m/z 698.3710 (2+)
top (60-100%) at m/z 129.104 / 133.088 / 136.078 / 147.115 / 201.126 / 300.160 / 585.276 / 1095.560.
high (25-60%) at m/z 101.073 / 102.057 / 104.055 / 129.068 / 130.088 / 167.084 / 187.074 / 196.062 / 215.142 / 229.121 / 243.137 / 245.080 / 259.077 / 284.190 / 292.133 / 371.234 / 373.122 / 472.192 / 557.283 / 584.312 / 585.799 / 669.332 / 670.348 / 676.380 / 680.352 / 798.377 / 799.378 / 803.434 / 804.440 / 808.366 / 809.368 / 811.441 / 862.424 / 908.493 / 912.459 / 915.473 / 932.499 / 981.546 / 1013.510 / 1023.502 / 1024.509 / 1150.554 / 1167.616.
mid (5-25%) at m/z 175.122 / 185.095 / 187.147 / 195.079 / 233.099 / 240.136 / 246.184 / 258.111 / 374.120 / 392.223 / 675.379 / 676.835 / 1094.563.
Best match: DIGEGIHEGEIVK - medium, 75% / something else - very low, 25%
Measured neutral mass: 1394.727 Da
Identified fragments:
102.057: imm. E
129.104: y1-H2O
130.088: y1-NH3
147.115: y1
201.126: a2
229.121: b2
246.184: y2
584.312: y11++
811.441: y7
981.546: y9
1150.554: b11
1167.616: y11

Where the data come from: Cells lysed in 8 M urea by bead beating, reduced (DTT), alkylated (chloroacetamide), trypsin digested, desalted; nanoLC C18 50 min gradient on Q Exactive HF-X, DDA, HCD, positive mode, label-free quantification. The sample: material: bacterial cells; medium: meat simulation medium; time: exponential growth phase. Digestion protease: trypsin. The spectra come from Q Exactive HF-X, and fragmentation was by HCD.